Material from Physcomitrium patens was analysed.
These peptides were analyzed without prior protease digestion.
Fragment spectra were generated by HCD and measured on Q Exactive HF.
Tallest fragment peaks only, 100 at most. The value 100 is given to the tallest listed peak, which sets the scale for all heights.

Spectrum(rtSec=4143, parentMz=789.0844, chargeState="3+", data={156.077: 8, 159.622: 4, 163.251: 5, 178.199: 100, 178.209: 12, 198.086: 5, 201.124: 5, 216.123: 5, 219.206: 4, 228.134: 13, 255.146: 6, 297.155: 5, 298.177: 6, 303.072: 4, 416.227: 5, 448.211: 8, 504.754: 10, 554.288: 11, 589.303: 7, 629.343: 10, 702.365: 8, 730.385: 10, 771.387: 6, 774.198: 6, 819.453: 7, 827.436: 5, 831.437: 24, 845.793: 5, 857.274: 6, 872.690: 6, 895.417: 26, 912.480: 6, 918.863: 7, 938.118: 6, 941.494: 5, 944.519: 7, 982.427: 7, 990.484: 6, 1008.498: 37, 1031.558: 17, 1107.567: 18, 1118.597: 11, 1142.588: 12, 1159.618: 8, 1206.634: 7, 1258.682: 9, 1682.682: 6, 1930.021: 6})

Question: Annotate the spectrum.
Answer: 156.08 -> y(1), 201.12 -> int SL, 228.13 -> int VQ, 255.15 -> y(2), 298.18 -> b(3), 416.23 -> y(7) 2+, 629.34 -> y(5), 730.39 -> y(6), 831.44 -> y(7), 895.42 -> b(9), 944.52 -> y(8), 990.48 -> b(10)-H2O, 1008.50 -> b(10), 1031.56 -> y(9), 1107.57 -> b(11), 1142.59 -> y(10)-NH3, 1159.62 -> y(10), 1206.63 -> b(12), 1258.68 -> y(11)

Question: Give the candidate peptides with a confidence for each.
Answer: SPLPDADAQIVVQSLTTFVQVH
Conf.: 99%

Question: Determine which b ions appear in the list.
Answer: b3, b9, b10, b11 and b12.